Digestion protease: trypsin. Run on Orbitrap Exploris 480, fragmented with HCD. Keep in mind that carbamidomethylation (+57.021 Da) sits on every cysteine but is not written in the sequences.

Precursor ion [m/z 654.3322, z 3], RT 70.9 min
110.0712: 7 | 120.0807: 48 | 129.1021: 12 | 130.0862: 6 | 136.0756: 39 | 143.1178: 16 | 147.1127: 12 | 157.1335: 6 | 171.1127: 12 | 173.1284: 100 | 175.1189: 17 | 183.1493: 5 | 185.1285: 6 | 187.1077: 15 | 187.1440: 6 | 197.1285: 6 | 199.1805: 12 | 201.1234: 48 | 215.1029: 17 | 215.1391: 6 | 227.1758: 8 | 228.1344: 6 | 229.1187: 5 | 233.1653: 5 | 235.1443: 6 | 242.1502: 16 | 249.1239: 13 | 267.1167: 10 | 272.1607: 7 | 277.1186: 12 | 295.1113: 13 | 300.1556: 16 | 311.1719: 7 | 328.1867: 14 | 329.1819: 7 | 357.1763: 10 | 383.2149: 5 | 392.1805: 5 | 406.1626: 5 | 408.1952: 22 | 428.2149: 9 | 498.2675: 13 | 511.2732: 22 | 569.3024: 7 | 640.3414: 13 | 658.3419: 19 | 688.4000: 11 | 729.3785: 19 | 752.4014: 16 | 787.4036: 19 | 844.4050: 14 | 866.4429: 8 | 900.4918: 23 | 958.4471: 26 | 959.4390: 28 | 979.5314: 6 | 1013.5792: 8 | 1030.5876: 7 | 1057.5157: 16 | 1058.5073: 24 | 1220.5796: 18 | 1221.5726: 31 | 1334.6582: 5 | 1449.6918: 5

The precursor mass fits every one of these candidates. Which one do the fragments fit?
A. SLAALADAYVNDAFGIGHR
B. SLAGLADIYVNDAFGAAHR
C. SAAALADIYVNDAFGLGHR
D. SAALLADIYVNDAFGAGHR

B, which is SLAGLADIYVNDAFGAAHR. Count of matched b and y ions: 3 for A, 12 for B, 2 for C and 2 for D.

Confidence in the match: secure
Fragment assignments: a2 = 173.1284, imm F = 120.0807, b2 = 201.1234, imm Y = 136.0756, y9 = 958.4471, y5 = 511.2732, y7 = 729.3785, y6 = 658.3419, y11 = 1220.5796, y1 = 175.1189, y10 = 1057.5157, internal GL-CO = 143.1178, internal LAD = 300.1556, internal LAG = 242.1502, y8 = 844.4050, internal GL = 171.1127, internal GLAD = 357.1763, b4 = 329.1819, imm H = 110.0712, b3 = 272.1607, b4-H2O = 311.1719, internal LA = 185.1285, internal LA-CO = 157.1335, y3 = 383.2149, internal DI = 229.1187, internal DIY = 392.1805